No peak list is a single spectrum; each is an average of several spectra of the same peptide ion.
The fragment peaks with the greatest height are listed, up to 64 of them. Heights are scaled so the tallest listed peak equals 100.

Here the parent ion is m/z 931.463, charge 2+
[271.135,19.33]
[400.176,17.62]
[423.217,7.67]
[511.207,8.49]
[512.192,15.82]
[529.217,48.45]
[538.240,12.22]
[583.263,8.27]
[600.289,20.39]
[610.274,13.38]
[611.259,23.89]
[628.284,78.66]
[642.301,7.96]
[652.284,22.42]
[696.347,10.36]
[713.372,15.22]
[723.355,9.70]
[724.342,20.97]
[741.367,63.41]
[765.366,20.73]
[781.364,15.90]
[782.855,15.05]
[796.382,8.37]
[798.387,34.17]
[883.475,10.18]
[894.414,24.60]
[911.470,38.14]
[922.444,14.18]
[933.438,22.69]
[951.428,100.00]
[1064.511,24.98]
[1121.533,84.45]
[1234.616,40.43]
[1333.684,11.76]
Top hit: NGVEEVLGLGELNDFEK
Confidence: 99%
Could also be: none
PTMs: none
Monoisotopic mass: 1860.9105 Da
Bond coverage: 12 of 16
Labelled peaks: 423.217 -> y3 | 538.240 -> y4 | 652.284 -> y5 | 765.366 -> y6 | 894.414 -> y7 | 951.428 -> y8 | 1064.511 -> y9 | 1121.533 -> y10 | 1234.616 -> y11 | 1333.684 -> y12 | 796.382 -> y14++ | 271.135 -> b3 | 400.176 -> b4 | 529.217 -> b5 | 628.284 -> b6 | 741.367 -> b7 | 798.387 -> b8 | 911.470 -> b9 | 511.207 -> b5-H2O | 512.192 -> b5-NH3 | 610.274 -> b6-H2O | 611.259 -> b6-NH3 | 723.355 -> b7-H2O | 724.342 -> b7-NH3 | 781.364 -> b8-NH3 | 600.289 -> a6 | 713.372 -> a7 | 883.475 -> a9 | 922.444 -> prec-H2O++

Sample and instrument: The biological source of the sample is Zea mays. Precursors were fragmented using CID.